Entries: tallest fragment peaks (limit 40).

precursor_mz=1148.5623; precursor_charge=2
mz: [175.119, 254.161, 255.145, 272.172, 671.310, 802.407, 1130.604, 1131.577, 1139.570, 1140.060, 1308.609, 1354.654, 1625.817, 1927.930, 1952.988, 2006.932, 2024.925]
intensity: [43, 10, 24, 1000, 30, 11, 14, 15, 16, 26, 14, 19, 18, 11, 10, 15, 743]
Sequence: [-17.0265]-QQTSSRPPASVGELSSSGLGDPR - low
Ions assigned:
ion	m/z
y1	175.119
y2-H2O	254.161
y2-NH3	255.145
y2	272.172
b6	671.310
parent-H2O²⁺	1139.570
parent-NH3²⁺	1140.060
b13	1308.609
y17	1625.817
b21-H2O	2006.932
b21	2024.925

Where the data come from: Sampled organism(s): Homo sapiens. Sample conditions: material: anti-Flag immunoprecipitate from whole-cell lysate; extract: Flag affinity pull-down, SDS-PAGE gel bands. Digestion: trypsin. These are HCD spectra acquired on Q Exactive HF.